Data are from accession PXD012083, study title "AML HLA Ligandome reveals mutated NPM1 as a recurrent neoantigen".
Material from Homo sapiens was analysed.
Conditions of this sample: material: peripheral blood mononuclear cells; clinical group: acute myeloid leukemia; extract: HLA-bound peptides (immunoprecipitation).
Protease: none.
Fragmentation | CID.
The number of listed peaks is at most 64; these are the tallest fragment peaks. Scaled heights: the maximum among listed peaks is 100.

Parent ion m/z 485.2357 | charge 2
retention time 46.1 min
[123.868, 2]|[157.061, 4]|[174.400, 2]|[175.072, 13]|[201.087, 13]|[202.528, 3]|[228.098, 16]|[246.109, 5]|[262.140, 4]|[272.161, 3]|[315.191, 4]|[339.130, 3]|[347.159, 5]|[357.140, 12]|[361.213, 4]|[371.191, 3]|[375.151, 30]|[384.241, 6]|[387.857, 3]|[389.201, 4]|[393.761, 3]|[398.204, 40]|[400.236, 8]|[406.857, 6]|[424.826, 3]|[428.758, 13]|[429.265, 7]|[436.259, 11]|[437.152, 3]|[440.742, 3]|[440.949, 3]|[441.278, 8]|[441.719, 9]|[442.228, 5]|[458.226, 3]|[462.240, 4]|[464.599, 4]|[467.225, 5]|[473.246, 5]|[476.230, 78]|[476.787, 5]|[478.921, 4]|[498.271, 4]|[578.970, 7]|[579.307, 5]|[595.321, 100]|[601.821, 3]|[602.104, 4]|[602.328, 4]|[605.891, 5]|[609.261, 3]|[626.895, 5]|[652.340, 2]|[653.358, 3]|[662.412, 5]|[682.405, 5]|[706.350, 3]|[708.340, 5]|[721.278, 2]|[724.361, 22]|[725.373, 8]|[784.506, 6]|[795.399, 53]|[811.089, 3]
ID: SSAEPHVSGV
How sure: 99%
Modifications: none; Calculated mass: 968.4563 Da; Mass error: +0.5 ppm; Stretches of unproven order: S8-V10
Labelled peaks: 157.06: b2-18; 175.07: b2; 201.09: AE internal; 228.10: b3-18; 246.11: b3; 262.14: y3; 347.16: a4; 357.14: b4-18; 375.15: b4; 389.20: y8-18^2+; 398.20: y8^2+; 441.72: y9^2+; 476.23: p-18^2+; 498.27: y5; 595.32: y6; 609.26: b6; 706.35: y7-18; 708.34: b7; 724.36: y7; 795.40: y8